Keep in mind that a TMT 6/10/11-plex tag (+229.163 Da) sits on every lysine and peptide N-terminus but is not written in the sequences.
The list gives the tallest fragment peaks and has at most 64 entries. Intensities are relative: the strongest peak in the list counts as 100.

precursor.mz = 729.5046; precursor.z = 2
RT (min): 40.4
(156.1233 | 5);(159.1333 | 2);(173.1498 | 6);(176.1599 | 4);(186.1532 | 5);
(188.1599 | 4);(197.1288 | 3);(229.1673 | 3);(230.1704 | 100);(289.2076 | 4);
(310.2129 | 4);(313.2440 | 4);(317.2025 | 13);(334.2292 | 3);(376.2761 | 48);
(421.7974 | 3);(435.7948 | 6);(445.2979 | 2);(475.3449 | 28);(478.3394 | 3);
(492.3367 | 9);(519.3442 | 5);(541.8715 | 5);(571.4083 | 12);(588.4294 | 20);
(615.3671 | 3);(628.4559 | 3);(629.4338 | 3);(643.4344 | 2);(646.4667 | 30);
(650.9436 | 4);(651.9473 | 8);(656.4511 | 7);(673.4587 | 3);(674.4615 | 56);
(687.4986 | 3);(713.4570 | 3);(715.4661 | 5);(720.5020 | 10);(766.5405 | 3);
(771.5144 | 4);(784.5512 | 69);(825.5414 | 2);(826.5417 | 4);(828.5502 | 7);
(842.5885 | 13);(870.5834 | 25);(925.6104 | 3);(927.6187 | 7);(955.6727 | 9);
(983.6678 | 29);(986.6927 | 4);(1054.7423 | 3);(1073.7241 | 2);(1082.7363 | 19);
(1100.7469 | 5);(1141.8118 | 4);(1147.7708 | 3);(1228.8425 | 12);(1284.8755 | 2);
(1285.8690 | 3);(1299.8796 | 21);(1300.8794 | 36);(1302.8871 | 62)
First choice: SKPVIVK
Confidence: high, 99%
Modifications: only the fixed ones | Elemental formula: C60[13C]12H127N12[15N]3O15 | Calculated mass: 1456.9950 Da | Intensity explained: 68% | Protein: Protein Obscurin (Obsc, A8DYP0) | Residues: 1502-1508 | Protein's organism: Drosophila melanogaster | Observed mass: 1456.995 Da | Residues the ladder does not order: none
What each peak is:
  197.1288 int. PV
  230.1704 tag ion
  289.2076 a1
  310.2129 int. PVI
  317.2025 b1
  376.2761 y1
  435.7948 b4^2
  475.3449 y2
  492.3367 b5^2
  541.8715 b6^2
  571.4083 y6^2
  588.4294 y3
  646.4667 a2
  656.4511 b2-18
  674.4615 b2
  687.4986 y4
  720.5020 p-18^2
  771.5144 b3
  784.5512 y5
  842.5885 a4
  870.5834 b4
  955.6727 a5
  983.6678 b5
  1054.7423 a6
  1082.7363 b6
  1141.8118 y6

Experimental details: Sample from Drosophila melanogaster. Recorded for this sample: run type: fraction series; strain: w1118; material: thorax (skeletal muscle), male; mixed conditions: age 1 week and 8 weeks; fraction: 11. The proteins were cleaved with trypsin. Setup: Orbitrap Fusion, HCD.